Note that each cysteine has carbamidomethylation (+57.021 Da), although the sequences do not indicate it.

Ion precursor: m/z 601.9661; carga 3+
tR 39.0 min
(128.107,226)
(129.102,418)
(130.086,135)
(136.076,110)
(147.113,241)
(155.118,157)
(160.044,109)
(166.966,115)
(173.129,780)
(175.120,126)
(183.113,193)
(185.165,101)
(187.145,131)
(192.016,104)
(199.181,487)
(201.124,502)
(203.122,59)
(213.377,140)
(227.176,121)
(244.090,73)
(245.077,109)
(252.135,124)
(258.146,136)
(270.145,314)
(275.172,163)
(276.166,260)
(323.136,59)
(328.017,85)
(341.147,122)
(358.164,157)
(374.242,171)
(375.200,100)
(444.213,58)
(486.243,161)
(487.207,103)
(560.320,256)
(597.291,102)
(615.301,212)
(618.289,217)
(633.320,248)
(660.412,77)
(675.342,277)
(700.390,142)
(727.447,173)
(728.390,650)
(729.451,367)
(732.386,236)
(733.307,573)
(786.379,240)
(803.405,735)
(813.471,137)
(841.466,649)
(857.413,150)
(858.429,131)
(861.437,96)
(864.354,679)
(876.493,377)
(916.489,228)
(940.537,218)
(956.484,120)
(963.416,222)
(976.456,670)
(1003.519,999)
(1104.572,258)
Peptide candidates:
  KLEDEILVMDDQNNK (0.99)
Theoretical neutral mass: 1802.8720 Da
Mass error: +2.5 ppm
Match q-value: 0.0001
Source protein: Myosin-11 (MYH11, P35749)
Organism: Homo sapiens
Order not shown by the fragments: K1-E5
Assignments: y1-H2O at 129.10; y1-NH3 at 130.09; y1 at 147.11; y4++ at 252.14; internal LED at 358.16; y3 at 375.20; internal LEDE at 487.21; b5-H2O at 597.29; b5 at 615.30; y5 at 618.29; a6 at 700.39; b6 at 728.39; y6 at 733.31; a7 at 813.47; b7 at 841.47; y7 at 864.35; b8 at 940.54; y8 at 963.42
Probably co-isolated: VTSIQDWVQK (2+, m/z 602.32): b2 at 201.12; y2 at 275.17; y3 at 374.24; y4 at 560.32; y6 at 803.41; y7 at 916.49; y8 at 1003.52; y9 at 1104.57

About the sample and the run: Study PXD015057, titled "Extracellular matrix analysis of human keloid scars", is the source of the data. Sample origin: Homo sapiens. Conditions of this sample: material: dermis (de-epithelialized skin); extract: 0.5 M sodium chloride (loosely bound ECM fraction). The peptides come from proteins digested with trypsin. The mass spectrometer used for acquisition was Q Exactive.